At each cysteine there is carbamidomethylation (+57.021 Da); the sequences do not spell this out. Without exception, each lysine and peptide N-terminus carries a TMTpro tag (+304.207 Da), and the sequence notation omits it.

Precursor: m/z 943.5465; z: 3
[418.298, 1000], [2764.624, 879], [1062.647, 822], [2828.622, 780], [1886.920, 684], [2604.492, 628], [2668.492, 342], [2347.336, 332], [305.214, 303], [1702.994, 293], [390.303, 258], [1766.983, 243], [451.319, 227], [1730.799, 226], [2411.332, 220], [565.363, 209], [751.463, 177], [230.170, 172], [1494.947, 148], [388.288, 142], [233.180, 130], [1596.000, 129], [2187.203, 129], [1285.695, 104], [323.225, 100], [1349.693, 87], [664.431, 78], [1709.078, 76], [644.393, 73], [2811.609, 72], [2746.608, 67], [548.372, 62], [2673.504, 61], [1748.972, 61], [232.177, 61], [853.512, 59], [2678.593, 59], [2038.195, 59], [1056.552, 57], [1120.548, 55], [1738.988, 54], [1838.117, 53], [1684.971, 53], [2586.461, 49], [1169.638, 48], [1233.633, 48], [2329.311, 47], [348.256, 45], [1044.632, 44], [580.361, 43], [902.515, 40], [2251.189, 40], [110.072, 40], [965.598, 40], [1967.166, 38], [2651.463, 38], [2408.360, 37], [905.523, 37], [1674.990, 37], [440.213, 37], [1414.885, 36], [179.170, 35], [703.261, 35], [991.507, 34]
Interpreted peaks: tag ion = 305.214 | a1 = 390.303 | b1 = 418.298 | y1 = 451.319 | y2 = 565.363 | b3 = 644.393 | y3 = 664.431 | internal-PEM[+15.9949]AEE = 703.261 | y4 = 751.463 | y6 = 965.598 | b6 = 991.507 | y7-H2O = 1044.632 | b7-CH4SO = 1056.552 | y7 = 1062.647 | b7 = 1120.548 | b8-CH4SO = 1169.638 | b8 = 1233.633 | y8 = 1494.947 | y9 = 1596.000 | b10-CH4SO = 1702.994 | y10 = 1709.078 | a10 = 1738.988 | b10-H2O = 1748.972 | b10 = 1766.983 | y11 = 1838.117 | y12 = 1967.166 | y13 = 2038.195 | y16-CH4SO = 2347.336 | y16 = 2411.332 | prec = 2828.622
Suggested sequence: LPEM[+15.9949]AEEITKPLTSVNK (confident, 99%)
Modified residues: oxidation on M4
Formula: C107[13C]21H217N23[15N]6O38S
Error: -0.4 ppm
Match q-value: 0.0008
From protein: Flotillin (FLOT1, A0A9F2RB87)

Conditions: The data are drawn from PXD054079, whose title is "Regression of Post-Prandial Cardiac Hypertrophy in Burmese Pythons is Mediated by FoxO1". Sample origin: Python bivittatus. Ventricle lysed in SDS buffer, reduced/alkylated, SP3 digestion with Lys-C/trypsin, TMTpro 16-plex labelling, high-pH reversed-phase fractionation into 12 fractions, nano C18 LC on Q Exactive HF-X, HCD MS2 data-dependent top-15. Experimental condition: material: heart ventricle tissue; mixed: pooled feeding timepoints (TMT multiplex). Digestion: trypsin. The instrument used was Q Exactive HF-X. Charge deconvolution was applied to those fragments whose charge was readable.